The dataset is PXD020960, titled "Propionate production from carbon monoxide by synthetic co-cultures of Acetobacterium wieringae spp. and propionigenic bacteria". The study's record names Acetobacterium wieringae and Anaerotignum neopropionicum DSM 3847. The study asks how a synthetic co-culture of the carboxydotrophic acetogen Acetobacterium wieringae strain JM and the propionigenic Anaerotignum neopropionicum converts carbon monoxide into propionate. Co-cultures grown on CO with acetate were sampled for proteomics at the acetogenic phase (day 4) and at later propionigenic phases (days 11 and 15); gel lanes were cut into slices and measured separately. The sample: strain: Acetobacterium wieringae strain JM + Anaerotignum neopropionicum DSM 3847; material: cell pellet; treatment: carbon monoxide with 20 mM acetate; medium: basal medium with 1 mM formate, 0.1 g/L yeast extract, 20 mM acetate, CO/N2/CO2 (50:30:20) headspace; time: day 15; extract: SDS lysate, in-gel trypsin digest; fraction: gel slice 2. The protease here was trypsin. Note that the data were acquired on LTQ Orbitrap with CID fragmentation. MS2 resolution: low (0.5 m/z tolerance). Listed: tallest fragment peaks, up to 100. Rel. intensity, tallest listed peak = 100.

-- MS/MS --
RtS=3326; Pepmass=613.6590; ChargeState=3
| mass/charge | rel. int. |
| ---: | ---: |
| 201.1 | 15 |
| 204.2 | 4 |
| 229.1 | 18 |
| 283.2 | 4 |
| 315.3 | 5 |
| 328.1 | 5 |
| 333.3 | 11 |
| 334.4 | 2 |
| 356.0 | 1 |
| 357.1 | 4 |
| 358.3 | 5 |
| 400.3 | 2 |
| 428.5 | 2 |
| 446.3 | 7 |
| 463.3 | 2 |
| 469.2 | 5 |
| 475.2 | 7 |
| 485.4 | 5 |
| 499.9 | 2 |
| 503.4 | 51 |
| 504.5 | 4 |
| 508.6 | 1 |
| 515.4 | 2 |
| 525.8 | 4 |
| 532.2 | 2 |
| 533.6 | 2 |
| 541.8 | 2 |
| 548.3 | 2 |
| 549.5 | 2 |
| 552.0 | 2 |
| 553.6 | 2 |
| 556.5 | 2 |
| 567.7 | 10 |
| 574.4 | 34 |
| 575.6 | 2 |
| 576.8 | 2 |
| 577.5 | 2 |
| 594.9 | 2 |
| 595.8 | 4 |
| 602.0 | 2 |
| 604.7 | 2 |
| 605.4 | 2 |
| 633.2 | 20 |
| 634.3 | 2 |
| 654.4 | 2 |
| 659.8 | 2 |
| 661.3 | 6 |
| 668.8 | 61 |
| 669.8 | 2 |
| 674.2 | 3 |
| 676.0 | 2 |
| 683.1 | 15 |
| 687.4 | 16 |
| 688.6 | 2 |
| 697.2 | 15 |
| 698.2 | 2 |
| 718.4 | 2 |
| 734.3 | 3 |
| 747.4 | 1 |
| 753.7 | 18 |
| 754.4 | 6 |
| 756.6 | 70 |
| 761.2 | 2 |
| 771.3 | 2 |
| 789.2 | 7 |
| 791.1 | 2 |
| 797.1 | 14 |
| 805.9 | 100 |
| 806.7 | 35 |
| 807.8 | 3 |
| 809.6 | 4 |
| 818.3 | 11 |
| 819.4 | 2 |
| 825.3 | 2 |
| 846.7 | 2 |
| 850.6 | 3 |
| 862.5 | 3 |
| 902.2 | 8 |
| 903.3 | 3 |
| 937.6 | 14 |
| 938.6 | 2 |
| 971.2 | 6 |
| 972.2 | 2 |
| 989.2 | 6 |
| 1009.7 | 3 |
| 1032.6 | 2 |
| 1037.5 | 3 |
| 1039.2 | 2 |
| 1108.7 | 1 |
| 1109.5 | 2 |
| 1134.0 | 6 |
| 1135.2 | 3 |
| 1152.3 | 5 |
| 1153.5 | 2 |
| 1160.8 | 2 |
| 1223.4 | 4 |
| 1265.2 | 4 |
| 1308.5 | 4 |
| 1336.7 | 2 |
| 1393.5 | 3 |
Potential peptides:
1) DIVFGEGALSYLAGLEGK - high
PTMs: none
Theoretical neutral mass: 1837.9462 Da
Share of listed intensity explained: 72%
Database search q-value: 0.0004
Neutral mass: 1837.955 Da
Order not fixed by the main ion series: G7-A8, G17-K18
Fragment annotation: 201.1: a2, 204.2: y2, 229.1: b2, 328.1: b3, 333.3: y3, 446.3: y4, 469.2: y9++, 475.2: b4, 503.4: y5, 504.5: y5 M+1, 525.8: y10++, 567.7: b11-H2O++, 574.4: y6, 575.6: y6 M+1, 633.2: b12++ or a6, 654.4: y13++, 661.3: b6, 668.8: b13++, 683.1: y14++, 687.4: y7, 697.2: b14++, 753.7: b15++, 756.6: y15++, 797.1: y16-H2O++, 805.9: y16++, 818.3: b16++, 850.6: y8, 862.5: y17++, 902.2: b9, 903.3: b9 M+1, 937.6: y9, 938.6: y9 M+1, 1336.7: b13